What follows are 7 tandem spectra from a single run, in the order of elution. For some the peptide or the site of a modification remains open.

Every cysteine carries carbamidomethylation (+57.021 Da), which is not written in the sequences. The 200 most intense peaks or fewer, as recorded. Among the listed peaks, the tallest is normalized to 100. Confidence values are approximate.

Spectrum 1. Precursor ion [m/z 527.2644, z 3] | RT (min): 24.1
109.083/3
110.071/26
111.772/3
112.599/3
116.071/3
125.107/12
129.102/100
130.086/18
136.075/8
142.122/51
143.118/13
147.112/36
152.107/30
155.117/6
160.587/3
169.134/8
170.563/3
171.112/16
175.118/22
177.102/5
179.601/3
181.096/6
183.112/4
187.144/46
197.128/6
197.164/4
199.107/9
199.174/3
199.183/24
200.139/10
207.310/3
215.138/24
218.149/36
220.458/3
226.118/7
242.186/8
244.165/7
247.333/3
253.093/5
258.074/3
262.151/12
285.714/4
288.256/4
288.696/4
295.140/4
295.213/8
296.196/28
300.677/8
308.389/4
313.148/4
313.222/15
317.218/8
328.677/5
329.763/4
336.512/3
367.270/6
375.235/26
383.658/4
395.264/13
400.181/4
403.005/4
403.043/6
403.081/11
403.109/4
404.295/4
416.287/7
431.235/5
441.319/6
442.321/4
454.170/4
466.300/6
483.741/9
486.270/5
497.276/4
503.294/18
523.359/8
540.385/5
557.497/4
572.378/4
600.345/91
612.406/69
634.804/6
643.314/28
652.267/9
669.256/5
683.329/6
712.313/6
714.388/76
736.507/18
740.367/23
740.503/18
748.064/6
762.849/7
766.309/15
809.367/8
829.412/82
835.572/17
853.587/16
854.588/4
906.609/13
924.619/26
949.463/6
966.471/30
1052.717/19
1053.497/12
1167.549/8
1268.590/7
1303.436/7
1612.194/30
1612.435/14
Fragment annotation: 175.12 is y1 +R, 262.15 is y2 +S, 375.24 is y3 +I, 503.29 is y4 +Q, 600.35 is y5 +P, 300.68 is y5++, 714.39 is y6 +N, 829.41 is y7 +D, 966.47 is y8 +H, 483.74 is y8++, 1053.50 is y9 +S, 1167.55 is y10 +N, 1268.59 is y11 +T, 634.80 is y11++, 683.33 is y12++ +P, 215.14 is b2 +LT, 486.27 is y4-NH3, 197.13 is b2-H2O, 187.14 is a2, 295.14 is internal PTN-H2O, 313.15 is internal PTN, 400.18 is internal PTNS, 454.17 is internal NSHD, 652.27 is internal PTNSHD, 110.07 is imm H
Sequence: LTPTNSHDNPQISR
Probability correct: 0.99
Competing matches: none close
Matched intensity: 35%
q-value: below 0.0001
Species: Schistosoma mansoni
Order not fixed by the main ion series: L1-T2
Likely also present: KALKPVVVAK, 2+, precursor 526.86. Ions: 147.11 is y1, 200.14 is b2, 218.15 is y2, 313.22 is b3, 317.22 is y3, 416.29 is y4, 441.32 is b4, 612.41 is y6, 736.51 is b7, 740.50 is y7, 835.57 is b8, 853.59 is y8, 906.61 is b9, 924.62 is y9

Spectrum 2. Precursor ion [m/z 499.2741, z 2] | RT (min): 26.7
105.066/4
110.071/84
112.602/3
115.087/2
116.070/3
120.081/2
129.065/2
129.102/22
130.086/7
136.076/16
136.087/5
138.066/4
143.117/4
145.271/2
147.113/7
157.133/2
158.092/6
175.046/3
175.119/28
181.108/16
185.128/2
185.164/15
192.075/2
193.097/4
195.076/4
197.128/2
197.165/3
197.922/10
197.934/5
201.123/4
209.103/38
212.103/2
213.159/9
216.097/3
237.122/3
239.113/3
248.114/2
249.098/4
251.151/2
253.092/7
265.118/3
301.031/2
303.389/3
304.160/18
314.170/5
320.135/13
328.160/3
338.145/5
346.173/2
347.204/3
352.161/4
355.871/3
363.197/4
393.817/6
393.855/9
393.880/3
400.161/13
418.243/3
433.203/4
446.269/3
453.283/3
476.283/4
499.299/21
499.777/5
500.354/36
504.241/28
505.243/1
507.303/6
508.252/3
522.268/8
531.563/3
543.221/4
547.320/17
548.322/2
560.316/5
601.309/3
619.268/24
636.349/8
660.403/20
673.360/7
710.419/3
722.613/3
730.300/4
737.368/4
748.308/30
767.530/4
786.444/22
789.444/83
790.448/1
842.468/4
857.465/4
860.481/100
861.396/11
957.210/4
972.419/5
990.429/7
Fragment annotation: 175.12 is y1 +R, 363.20 is y3 +ST, 476.28 is y4 +I, 547.32 is y5 +A, 660.40 is y6 +L, 789.44 is y7 +E, 860.48 is y8 +A, 209.10 is b2 +HA, 338.15 is b3 +E, 522.27 is b5 +LA, 158.09 is y1-NH3, 346.17 is y3-NH3, 842.47 is y8-H2O, 320.14 is b3-H2O, 181.11 is a2, 157.13 is internal LA-CO, 185.13 is internal LA, 201.12 is internal IS, 314.17 is internal AEL, 110.07 is imm H, 548.32 is y5 M+1, 790.45 is y7 M+1
Sequence: HAELAISTR
Probability correct: 0.99
Competing matches: none close
Matched intensity: 47%
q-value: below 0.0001
Order not fixed by the main ion series: S7-T8
Likely also present: KIQHEIEDAEER, 3+, precursor 499.58. Ions: 304.16 is y2, 433.20 is y3, 504.24 is y4, 507.30 is b4, 619.27 is y5, 636.35 is b5, 748.31 is y6, 861.40 is y7

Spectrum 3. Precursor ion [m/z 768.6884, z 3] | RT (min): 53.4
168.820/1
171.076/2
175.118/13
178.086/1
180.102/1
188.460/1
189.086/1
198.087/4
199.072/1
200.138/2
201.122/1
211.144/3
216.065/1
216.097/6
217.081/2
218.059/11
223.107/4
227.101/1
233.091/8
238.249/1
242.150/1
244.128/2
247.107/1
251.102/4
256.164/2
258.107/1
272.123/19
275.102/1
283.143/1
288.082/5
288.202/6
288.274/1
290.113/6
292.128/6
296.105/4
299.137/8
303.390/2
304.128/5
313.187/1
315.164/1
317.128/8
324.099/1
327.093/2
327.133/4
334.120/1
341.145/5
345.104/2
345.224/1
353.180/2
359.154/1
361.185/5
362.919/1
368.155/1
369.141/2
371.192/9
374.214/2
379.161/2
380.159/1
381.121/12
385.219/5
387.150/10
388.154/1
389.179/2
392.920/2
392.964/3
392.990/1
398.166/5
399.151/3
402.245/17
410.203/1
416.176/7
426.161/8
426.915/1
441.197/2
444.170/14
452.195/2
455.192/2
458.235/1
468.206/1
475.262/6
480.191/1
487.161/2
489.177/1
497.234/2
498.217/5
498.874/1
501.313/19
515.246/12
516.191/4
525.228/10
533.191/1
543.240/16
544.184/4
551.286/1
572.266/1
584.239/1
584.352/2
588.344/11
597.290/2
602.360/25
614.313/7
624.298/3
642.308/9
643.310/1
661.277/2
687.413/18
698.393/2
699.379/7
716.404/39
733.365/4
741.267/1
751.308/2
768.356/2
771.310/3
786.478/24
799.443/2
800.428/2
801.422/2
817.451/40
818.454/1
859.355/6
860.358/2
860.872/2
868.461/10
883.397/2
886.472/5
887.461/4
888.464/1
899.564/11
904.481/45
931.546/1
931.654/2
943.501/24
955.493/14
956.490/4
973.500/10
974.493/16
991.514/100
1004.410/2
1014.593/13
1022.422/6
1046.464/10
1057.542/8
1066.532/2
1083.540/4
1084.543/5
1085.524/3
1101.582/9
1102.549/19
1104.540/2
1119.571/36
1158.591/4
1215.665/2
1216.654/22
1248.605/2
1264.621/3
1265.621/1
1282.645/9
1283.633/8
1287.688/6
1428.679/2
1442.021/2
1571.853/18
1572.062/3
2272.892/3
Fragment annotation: 175.12 is y1 +R, 288.20 is y2 +I, 402.25 is y3 +N, 501.31 is y4 +V, 602.36 is y5 +T, 716.40 is y6 +N, 817.45 is y7 +T, 904.48 is y8 +S, 991.51 is y9 +S, 1119.57 is y10 +Q, 1282.65 is y11 +Y, 272.12 is b3 +VGD, 387.15 is b4 +D, 444.17 is b5 +G, 543.24 is b6 +V, 642.31 is b7 +V, 859.36 is b9 +GC, 1022.42 is b10 +Y, 385.22 is y3-NH3, 584.35 is y5-H2O, 698.39 is y6-H2O, 699.38 is y6-NH3, 799.44 is y7-H2O, 800.43 is y7-NH3, 886.47 is y8-H2O, 887.46 is y8-NH3, 973.50 is y9-H2O, 974.49 is y9-NH3, 1102.55 is y10-NH3, 551.29 is y10-H2O++, 1264.62 is y11-H2O, 1428.68 is y12-NH3, 369.14 is b4-H2O, 426.16 is b5-H2O, 525.23 is b6-H2O, 624.30 is b7-H2O, 1004.41 is b10-H2O, 244.13 is a3, 359.15 is a4, 416.18 is a5, 515.25 is a6, 614.31 is a7, 171.08 is internal ST-H2O, 189.09 is internal ST, 198.09 is internal QS-H2O, 201.12 is internal TV, 216.10 is internal QS, 218.06 is internal GC, 256.16 is internal GVV, 288.08 is internal GDD, 292.13 is internal YQ, 296.11 is internal CY-CO, 299.14 is internal YY-CO, 313.19 is internal GVVG, 315.16 is internal NTV, 317.13 is internal VGC, 324.10 is internal CY, 327.13 is internal YY, 345.10 is internal GDDG, 371.19 is internal DGVV, 379.16 is internal YQS, 381.12 is internal GCY, 455.19 is internal YYQ, 480.19 is internal VGCY, 487.16 is internal CYY, 544.18 is internal GCYY, 388.15 is b4 M+1, 643.31 is b7 M+1, 818.45 is y7 M+1, 860.36 is b9 M+1, 888.46 is y8-NH3 M+1, 1265.62 is y11-H2O M+1
Sequence: VGDDGVVGCYYQSSTNTVNIR
Probability correct: 0.99
Competing matches: none close
Matched intensity: 63%
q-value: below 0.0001
Species: Schistosoma mansoni
Order not fixed by the main ion series: V1-D3, G8-C9

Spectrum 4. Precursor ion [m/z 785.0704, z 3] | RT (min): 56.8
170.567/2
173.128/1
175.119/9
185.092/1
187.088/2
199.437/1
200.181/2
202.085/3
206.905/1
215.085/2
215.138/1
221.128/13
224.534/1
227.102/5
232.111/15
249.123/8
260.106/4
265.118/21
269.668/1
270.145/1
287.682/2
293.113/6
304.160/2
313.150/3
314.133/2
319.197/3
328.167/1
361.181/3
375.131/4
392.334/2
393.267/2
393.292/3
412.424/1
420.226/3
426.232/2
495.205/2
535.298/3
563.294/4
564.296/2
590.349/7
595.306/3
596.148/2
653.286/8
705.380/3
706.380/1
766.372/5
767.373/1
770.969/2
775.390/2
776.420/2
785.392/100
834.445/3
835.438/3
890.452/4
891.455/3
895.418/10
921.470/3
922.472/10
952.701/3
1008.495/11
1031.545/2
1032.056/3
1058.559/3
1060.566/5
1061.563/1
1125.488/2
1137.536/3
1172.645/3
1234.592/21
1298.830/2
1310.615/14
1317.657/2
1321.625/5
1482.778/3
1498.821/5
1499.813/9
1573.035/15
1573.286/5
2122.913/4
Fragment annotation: 319.20 is y3 +TAK, 590.35 is y6 +GTL, 705.38 is y7 +D, 776.42 is y8 +A, 890.45 is y9 +N, 1060.57 is y11 +GL, 1498.82 is y15, 293.11 is b2 +YE, 265.12 is a2, 706.38 is y7 M+1, 891.46 is y9 M+1, 1061.56 is y11 M+1, 1499.81 is y15 M+1
Sequence: YEPSQLHPEVIGLNADGTLTAK
Probability correct: 0.90
Competing matches: none close
Matched intensity: 16%
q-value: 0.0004
Order not fixed by the main ion series: Y1-E2, P3-H7, P8-I11, G12-L13, G17-L19, T20-K22

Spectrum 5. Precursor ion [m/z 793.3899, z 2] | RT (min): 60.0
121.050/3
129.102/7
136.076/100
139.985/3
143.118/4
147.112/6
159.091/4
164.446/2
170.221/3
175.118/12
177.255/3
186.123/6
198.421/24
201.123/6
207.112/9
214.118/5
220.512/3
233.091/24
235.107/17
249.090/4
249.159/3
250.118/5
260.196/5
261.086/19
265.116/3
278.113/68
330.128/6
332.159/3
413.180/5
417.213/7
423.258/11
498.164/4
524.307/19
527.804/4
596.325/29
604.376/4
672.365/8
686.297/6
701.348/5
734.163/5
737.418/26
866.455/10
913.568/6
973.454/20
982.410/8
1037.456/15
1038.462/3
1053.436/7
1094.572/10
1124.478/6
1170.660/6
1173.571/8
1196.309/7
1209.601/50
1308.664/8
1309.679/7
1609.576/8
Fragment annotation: 147.11 is y1 +K, 260.20 is y2 +I, 423.26 is y3 +Y, 524.31 is y4 +T, 737.42 is y6 +NV, 866.46 is y7 +E, 1094.57 is y9 +DL, 1209.60 is y10 +D, 1308.66 is y11 +V, 278.11 is b2 +YN, 129.10 is y1-H2O, 261.09 is b2-NH3, 250.12 is a2, 186.12 is internal NV-CO, 201.12 is internal VT, 214.12 is internal NV, 265.12 is internal TY, 330.13 is internal VDD, 136.08 is imm Y
Sequence: YNVDDLENVTYIK
Probability correct: 0.99
Competing matches: none close
Matched intensity: 55%
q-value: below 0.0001
Species: Schistosoma mansoni
Order not fixed by the main ion series: Y1-N2, D5-L6, N8-V9

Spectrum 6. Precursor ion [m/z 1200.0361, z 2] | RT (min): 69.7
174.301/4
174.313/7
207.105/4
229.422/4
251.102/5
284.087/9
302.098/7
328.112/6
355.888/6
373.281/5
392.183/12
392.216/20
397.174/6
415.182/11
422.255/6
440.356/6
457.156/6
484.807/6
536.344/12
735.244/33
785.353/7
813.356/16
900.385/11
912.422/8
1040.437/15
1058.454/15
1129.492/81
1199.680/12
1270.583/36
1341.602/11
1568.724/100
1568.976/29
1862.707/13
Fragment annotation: 373.28 is y3 +LIK, 536.34 is y4 +Y, 1270.58 is y10, 302.10 is b3 +[Acetyl]-GDS, 415.18 is b4 +L, 813.36 is b7 +FHN, 900.39 is b8 +S, 1058.45 is b10 +SA, 1129.49 is b11 +A, 1568.72 is y14-H2O, 785.35 is y14-NH3++, 284.09 is b3-H2O, 397.17 is b4-H2O, 1040.44 is b10-H2O, 328.11 is internal PDD, 392.18 is internal DYL, 457.16 is internal PDDE, 735.24 is internal PDDEYD
Sequence: [Acetyl]-GDSLFHNSSAAPDDEYDYLIK
Probability correct: 0.90
Competing matches: none close
Matched intensity: 73%
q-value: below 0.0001
Species: Schistosoma mansoni
Order not fixed by the main ion series: G1-S3, F5-N7, S9-A10, P12-D17, L19-K21

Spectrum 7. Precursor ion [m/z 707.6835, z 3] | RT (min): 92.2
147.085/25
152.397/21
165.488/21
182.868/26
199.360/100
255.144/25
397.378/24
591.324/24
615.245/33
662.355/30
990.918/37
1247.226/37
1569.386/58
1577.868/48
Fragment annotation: 591.32 is y5, 662.36 is y6 +A, 615.25 is b5, 255.14 is y2-NH3
Sequence: [Gln->pyro-Glu]-QM[Oxidation]ENIQTFLNAAVAYGVPR
Probability correct: 0.60
Competing matches: none of these (confidence 0.40)

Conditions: Taxon: Schistosoma mansoni. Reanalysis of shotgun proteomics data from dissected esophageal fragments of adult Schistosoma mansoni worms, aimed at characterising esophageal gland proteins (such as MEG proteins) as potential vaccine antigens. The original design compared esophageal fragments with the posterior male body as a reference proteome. Sample details: material: esophageal fragment of adult worm; time: adult, 45 days after mouse infection. The digesting enzyme was trypsin. The instrument used was Q Exactive HF.